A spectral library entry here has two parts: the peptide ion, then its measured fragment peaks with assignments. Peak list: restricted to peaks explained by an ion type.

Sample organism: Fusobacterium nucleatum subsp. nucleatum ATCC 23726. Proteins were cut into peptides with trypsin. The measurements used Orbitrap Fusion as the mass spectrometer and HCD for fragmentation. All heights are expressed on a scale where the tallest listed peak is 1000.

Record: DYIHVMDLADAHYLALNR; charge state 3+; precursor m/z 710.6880
  175.119	288 [y1]
  251.103	467 [a2]
  279.098	231 [b2]
  443.749	239 [y7 2+]
  473.284	306 [y4]
  529.242	390 [b4]
  586.368	708 [y5]
  628.310	222 [b5]
  749.432	1000 [y6]
  886.491	331 [y7]
  957.528	267 [y8]
  1072.553	243 [y9]
  1143.589	180 [y10]
Certainty: 0.99

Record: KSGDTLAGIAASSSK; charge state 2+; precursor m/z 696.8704
  129.102	1000 [y1-H2O]
  130.086	137 [y1-NH3]
  147.113	258 [y1]
  171.113	58 [internal GI]
  198.124	95 [b2-H2O]
  199.108	76 [b2-NH3]
  216.135	211 [b2]
  234.145	373 [y2]
  242.150	92 [internal LAG]
  313.188	77 [internal AGIA]
  321.177	323 [y3]
  361.136	85 [internal SGDT]
  388.183	257 [b4]
  408.210	397 [y4]
  457.752	58 [b10 2+]
  461.236	60 [y5-H2O]
  479.247	336 [y5]
  550.284	482 [y6]
  574.320	76 [a6]
  602.317	97 [b6]
  663.368	90 [y7]
  673.351	106 [b7]
  687.867	100 [prec-H2O 2+]
  688.365	112 [prec-H2O 2+ isotope]
  720.390	510 [y8]
  730.374	233 [b8]
  791.427	492 [y9]
  815.464	73 [a9]
  843.458	245 [b9]
  904.511	198 [y10]
  914.495	131 [b10]
  985.531	80 [b11]
  1005.557	199 [y11]
  1177.605	188 [y13]
  1246.627	79 [b14]
  1264.639	365 [y14]
Certainty: 0.99

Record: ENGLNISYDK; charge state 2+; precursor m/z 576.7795
  129.102	871 [y1-H2O]
  130.086	324 [y1-NH3]
  136.076	323 [Y immonium]
  147.113	700 [y1]
  200.139	252 [internal LN-CO]
  226.083	461 [b2-H2O]
  228.134	266 [internal LN]
  262.140	626 [y2]
  283.104	256 [b3-H2O]
  285.156	204 [internal NGL]
  425.204	406 [y3]
  512.236	1000 [y4]
  625.320	329 [y5]
  722.338	176 [y6-NH3]
  739.365	541 [y6]
  909.470	271 [y8]
Certainty: 0.99

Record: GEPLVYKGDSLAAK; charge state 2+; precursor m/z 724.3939
  129.102	487 [y1-H2O]
  130.086	205 [y1-NH3]
  136.076	142 [Y immonium]
  147.113	373 [y1]
  159.077	223 [a2]
  183.149	708 [internal PL-CO]
  187.072	167 [b2]
  211.144	1000 [internal PL]
  218.150	423 [y2]
  284.125	405 [b3]
  289.188	197 [y3]
  310.213	427 [internal PLV]
  369.214	181 [a4]
  397.209	228 [b4]
  473.275	158 [internal PLVY]
  489.304	263 [y5]
  496.278	134 [b5]
  631.362	457 [y12 2+]
  643.342	138 [y7-H2O]
  661.353	618 [y7]
  789.448	510 [y8]
  952.511	876 [y9]
  1051.579	501 [y10]
  1164.664	128 [y11]
Certainty: 0.99

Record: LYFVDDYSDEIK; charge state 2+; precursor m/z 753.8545
  129.103	336 [y1-H2O]
  130.087	155 [y1-NH3]
  136.076	1000 [Y immonium]
  147.113	292 [y1]
  219.150	235 [internal FV-CO]
  247.145	93 [internal FV]
  249.161	977 [a2]
  260.198	153 [y2]
  277.156	570 [b2]
  332.110	118 [internal SDE]
  371.230	127 [y3-H2O]
  591.301	157 [y5]
  869.392	135 [y7]
  984.419	348 [y8]
  1083.487	217 [y9]
  1230.556	199 [y10]
Certainty: 0.99